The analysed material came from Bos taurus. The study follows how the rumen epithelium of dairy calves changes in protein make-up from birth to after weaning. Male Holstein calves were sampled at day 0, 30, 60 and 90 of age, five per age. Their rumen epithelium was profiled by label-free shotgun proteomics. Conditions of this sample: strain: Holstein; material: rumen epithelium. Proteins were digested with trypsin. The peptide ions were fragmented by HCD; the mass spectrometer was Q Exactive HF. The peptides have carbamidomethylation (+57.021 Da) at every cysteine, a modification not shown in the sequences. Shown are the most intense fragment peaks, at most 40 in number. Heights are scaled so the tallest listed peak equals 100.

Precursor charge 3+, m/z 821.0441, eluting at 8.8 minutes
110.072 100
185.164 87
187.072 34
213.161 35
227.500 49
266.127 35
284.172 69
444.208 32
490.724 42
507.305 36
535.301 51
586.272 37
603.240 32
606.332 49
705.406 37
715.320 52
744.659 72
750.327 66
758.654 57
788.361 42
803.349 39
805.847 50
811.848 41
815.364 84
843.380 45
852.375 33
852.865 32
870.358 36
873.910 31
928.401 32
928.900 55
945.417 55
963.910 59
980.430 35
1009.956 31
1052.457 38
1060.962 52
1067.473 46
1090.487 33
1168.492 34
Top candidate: VLQGHAVQETDDTSHQEAACHK
How sure: 99%
Mods: only the fixed ones | Calculated mass: 2460.1088 Da | Matched intensity: 66% | Backbone bonds with an ion: 12 of 21 | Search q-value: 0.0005 | From protein: Alpha-1-antiproteinase (SERPINA1, P34955) | Position in protein: 26-47 | Protein's organism: Bos taurus | Specificity: one end was not made by the enzyme | Residues whose order the peaks leave open: V1-L2, G4-H5, Q8-T13, H21-K22
Peak assignments:
mz,ion
110.072,Imm-H
185.164,a2
815.364,prec-NH3 3+
284.172,y2
750.327,y20 3+
963.910,y17 2+
928.900,y16 2+ iso1
715.320,y6
1060.962,y19 2+
535.301,b5
606.332,b6
1067.473,y9
843.380,y7
490.724,y8 2+
1052.457,y19-NH3 2+
586.272,y5
705.406,b7
507.305,a5
870.358,y15-NH3 2+
266.127,internal HQ
213.161,b2
980.430,y8
928.401,y16 2+
444.208,y3
873.910,b16 2+